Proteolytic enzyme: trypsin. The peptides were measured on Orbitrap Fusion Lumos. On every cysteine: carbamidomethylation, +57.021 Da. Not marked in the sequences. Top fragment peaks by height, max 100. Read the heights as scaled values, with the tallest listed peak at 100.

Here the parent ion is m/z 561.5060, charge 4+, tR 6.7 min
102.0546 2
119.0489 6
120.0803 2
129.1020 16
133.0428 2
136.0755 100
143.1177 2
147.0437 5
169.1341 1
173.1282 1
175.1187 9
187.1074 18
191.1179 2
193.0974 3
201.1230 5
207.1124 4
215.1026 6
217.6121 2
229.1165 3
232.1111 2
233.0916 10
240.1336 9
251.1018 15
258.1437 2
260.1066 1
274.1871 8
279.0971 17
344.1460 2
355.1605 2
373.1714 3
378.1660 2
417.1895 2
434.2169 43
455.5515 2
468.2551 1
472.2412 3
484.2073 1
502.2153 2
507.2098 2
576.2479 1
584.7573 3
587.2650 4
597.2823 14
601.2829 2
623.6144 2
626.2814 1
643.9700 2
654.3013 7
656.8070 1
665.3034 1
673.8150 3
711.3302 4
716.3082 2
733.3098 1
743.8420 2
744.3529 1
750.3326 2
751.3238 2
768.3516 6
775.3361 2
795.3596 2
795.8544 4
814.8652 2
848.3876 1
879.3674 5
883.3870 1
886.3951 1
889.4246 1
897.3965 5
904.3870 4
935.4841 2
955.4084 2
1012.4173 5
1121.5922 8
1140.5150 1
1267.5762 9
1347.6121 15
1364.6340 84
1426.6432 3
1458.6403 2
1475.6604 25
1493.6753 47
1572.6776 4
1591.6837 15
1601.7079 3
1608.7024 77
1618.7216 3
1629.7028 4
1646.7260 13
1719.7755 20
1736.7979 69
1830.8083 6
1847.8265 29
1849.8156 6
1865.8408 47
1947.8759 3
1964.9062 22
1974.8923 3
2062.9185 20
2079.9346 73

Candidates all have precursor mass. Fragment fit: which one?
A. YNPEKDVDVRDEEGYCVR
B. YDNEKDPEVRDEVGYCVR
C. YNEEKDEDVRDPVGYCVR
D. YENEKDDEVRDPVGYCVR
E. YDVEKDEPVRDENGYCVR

YDVEKDEPVRDENGYCVR, candidate E.

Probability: 99%
Fragment matches: 102.0546 -> immonium E, 133.0428 -> immonium C(cam), 136.0755 -> immonium Y, 175.1187 -> y1, 187.1074 -> int. DV-CO, 201.1230 -> int. VE-CO, 215.1026 -> int. DV, 217.6121 -> y3^2+, 229.1165 -> int. VE, 232.1111 -> int. CV-CO, 240.1336 -> int. EK-H2O, 251.1018 -> a2, 258.1437 -> int. EK, 260.1066 -> int. CV, 274.1871 -> y2, 279.0971 -> b2, 344.1460 -> int. DVE, 355.1605 -> int. EKD-H2O, 373.1714 -> int. EKD, 378.1660 -> b3, 417.1895 -> y3-NH3, 434.2169 -> y3, 455.5515 -> y11^3+, 468.2551 -> int. PVRD, 472.2412 -> int. DVEK, 502.2153 -> int. EKDE, 507.2098 -> b4, 576.2479 -> y9-NH3^2+, 584.7573 -> y9^2+, 597.2823 -> y4, 654.3013 -> y5, 665.3034 -> b11-NH3^2+, 673.8150 -> b11^2+, 750.3326 -> b6, 751.3238 -> y6-NH3, 768.3516 -> y6, 795.3596 -> b13^2+, 795.8544 -> y13-H2O^2+, 814.8652 -> b14-H2O^2+, 879.3674 -> b7, 1012.4173 -> y8, 1267.5762 -> y10, 1347.6121 -> y11-NH3, 1364.6340 -> y11, 1458.6403 -> b12-NH3, 1475.6604 -> b12, 1493.6753 -> y12, 1572.6776 -> b13-NH3, 1591.6837 -> y13-NH3, 1608.7024 -> y13, 1618.7216 -> a14, 1629.7028 -> b14-NH3, 1646.7260 -> b14, 1719.7755 -> y14-NH3, 1736.7979 -> y14, 1847.8265 -> y15-H2O, 1865.8408 -> y15, 1947.8759 -> y16-NH3, 1964.9062 -> y16, 2062.9185 -> y17-NH3, 2079.9346 -> y17